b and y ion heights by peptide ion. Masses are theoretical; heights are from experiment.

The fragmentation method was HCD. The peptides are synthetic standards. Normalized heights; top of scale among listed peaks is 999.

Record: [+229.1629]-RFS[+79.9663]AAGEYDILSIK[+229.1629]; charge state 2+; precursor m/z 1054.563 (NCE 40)
376.276 999 y1
386.271 330 b1
489.360 290 y2
533.340 80 b2
576.392 400 y3
653.787 50 b9²⁺
689.476 160 y4
802.560 250 y5
917.587 60 y6
1080.650 70 y7
1191.540 160 b8
1266.714 40 y9

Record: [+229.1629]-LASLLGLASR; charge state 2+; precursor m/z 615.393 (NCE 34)
175.119 759 y1
262.151 90 y2
333.188 90 y3
343.254 999 b1
414.291 420 b2
446.272 40 y4
501.323 220 b3
503.294 230 y5
614.407 250 b4
616.378 210 y6
727.492 190 b5
729.462 70 y7
784.513 360 b6
816.494 180 y8
887.531 440 y9
897.597 180 b7
968.634 150 b8
1055.666 100 b9

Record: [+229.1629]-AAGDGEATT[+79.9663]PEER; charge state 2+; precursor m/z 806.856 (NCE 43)
175.119 759 y1
301.207 549 b1
304.162 779 y2
372.244 250 b2
429.266 110 b3
530.257 999 y4
544.293 719 b4
601.314 230 b5
730.357 579 b6
801.394 290 b7
902.442 50 b8

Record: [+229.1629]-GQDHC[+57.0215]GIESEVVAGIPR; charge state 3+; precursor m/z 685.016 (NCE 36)
175.119 250 y1
272.172 143 y2
334.172 250 b4²⁺
385.256 36 y3
414.187 535 b5²⁺
415.250 36 b2
442.277 178 y4
442.698 999 b6²⁺
499.240 321 b7²⁺
513.314 321 y5
530.277 500 b3
563.761 321 b8²⁺
607.277 71 b9²⁺
612.383 357 y6
667.336 428 b4
671.798 285 b10²⁺
711.451 250 y7
721.333 71 b11²⁺
840.494 143 y8
927.526 606 y9
1056.568 535 y10
1169.652 71 y11
1226.674 250 y12
1386.705 36 y13

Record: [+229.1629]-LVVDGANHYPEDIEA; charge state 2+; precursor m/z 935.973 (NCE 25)
219.098 20 y2
343.254 100 b1
442.323 100 b2
518.293 290 b8²⁺
541.391 40 b3
599.825 400 b9²⁺
648.351 30 b10²⁺
656.418 380 b4
673.304 999 y6
712.872 110 b11²⁺
770.386 669 b12²⁺
784.477 90 b6
826.928 589 b13²⁺
836.367 240 y7
891.449 440 b14²⁺
898.520 220 b7
973.426 50 y8
1035.578 430 b8
1087.469 30 y9
1198.642 739 b9
1215.528 100 y11

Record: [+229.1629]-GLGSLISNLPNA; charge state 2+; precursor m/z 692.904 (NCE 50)
204.098 240 y2
287.192 200 b1
301.151 240 y3
400.276 200 b2
457.297 290 b3
544.329 999 b4
657.413 589 b5
770.497 170 b6
857.529 50 b7
971.572 50 b8

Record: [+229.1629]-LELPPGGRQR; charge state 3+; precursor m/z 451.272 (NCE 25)
175.119 210 y1
303.178 30 y2
335.691 50 y6²⁺
343.254 130 b1
384.217 330 y7²⁺
440.759 809 y8²⁺
472.297 659 b2
505.281 100 y9²⁺
525.319 80 b8²⁺
573.322 290 y5
585.381 999 b3
589.348 200 b9²⁺
670.374 260 y6
767.427 70 y7

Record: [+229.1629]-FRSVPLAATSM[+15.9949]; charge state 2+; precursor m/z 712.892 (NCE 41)
166.053 669 y1
253.085 490 y2
354.133 50 y3
377.239 70 b1
408.750 380 b5²⁺
465.292 689 b6²⁺
500.811 999 b7²⁺
533.340 120 b2
536.329 599 b8²⁺
586.853 150 b9²⁺
620.372 100 b3
630.369 40 b10²⁺
719.440 170 b4
816.493 70 b5
929.577 270 b6
1000.614 370 b7
1071.651 160 b8
1172.699 20 b9